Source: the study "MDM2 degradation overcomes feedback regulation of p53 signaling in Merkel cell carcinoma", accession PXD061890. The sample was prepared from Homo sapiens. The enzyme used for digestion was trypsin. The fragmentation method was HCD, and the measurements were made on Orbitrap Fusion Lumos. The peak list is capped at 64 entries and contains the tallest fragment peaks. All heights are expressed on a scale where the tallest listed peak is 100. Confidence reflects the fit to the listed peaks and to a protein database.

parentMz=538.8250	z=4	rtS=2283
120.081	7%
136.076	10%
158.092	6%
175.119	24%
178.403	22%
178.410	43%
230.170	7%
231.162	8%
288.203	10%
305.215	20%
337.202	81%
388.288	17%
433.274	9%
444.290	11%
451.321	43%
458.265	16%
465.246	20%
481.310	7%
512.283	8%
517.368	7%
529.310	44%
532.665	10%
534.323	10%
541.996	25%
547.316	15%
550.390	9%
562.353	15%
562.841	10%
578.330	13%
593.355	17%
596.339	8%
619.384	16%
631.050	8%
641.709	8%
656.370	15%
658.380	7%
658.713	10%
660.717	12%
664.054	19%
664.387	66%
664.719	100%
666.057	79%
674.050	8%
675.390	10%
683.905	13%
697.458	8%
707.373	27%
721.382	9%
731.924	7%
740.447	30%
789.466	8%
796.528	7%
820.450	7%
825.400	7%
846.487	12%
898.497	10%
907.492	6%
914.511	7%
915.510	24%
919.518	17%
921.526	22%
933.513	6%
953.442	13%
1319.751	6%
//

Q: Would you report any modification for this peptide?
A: Yes, it carries a TMTpro tag on the N-terminus and a TMTpro tag on K8.

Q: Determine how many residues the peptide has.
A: 13 residues in total.

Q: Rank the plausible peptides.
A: (+304.21)-RPDLEIYK(+304.21)PGLSR (confidence 99%)

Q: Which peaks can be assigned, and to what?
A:
mz,ion
175.119,y1
529.310,y5
481.310,y6++
562.841,y7++
619.384,y8++
683.905,y9++
740.447,y10++
846.487,y12++
231.162,b1++
337.202,b3++
458.265,b5++
596.339,b7++
541.996,b8+++
593.355,b10+++
631.050,b11+++
158.092,y1-NH3
512.283,y5-NH3
675.390,y9-NH3++
656.370,b3-NH3
898.497,b5-NH3
534.323,parent-H2O++++
136.076,imm. Y
305.215,cleaved tag
Likely co-fragmented peptide: (+304.21)-NSNTVVFVK(+304.21)/3 at m/z 539.33, with y1 451.321, y2 550.390, y3 697.458, b4 721.382, y4 796.528, b5 820.450, b6 919.518